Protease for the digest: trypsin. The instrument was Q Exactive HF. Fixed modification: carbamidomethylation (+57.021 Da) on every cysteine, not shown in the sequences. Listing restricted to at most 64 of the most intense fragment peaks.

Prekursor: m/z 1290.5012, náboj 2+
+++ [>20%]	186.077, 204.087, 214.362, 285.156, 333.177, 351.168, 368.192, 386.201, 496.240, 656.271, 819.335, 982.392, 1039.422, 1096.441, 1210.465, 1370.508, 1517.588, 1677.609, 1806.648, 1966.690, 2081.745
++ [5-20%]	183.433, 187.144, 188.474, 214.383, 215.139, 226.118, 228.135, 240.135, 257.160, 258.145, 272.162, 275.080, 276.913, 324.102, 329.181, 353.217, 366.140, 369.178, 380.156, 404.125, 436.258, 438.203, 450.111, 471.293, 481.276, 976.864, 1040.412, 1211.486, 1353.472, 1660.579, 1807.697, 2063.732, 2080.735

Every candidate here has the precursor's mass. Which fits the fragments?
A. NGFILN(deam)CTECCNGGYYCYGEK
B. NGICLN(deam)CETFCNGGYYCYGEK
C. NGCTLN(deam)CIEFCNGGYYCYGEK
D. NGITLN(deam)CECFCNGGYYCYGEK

Pick D, NGITLN(deam)CECFCNGGYYCYGEK. Counting the matched b and y ions gives 9 for A, 11 for B, 10 for C and 15 for D.

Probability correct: 90%
Close rivals: NGITLNCECFCNGGYYCYGEK picked at isotope +1 - 5%
Fragment assignments (best match): y3 +GEK (333.177); y4 +Y (496.240); y5 +C (656.271); y6 +Y (819.335); y7 +Y (982.392); y8 +G (1039.422); y9 +G (1096.441); y12 +FCN (1517.588); y13 +C (1677.609); y14 +E (1806.648); y15 +C (1966.690); y16 +N(deam) (2081.745); b3 +NGI (285.156); b4 +T (386.201); b11 (1370.508); y2-H2O (258.145); y13-NH3 (1660.579); y16-H2O (2063.732); b4-H2O (368.192); b4-NH3 (369.178); b5-H2O (481.276); b11-NH3 (1353.472); a3 (257.160); int. IT-CO (187.144); int. IT (215.139); int. GIT (272.162); int. CN (275.080); int. YC (324.102); int. CEC (450.111)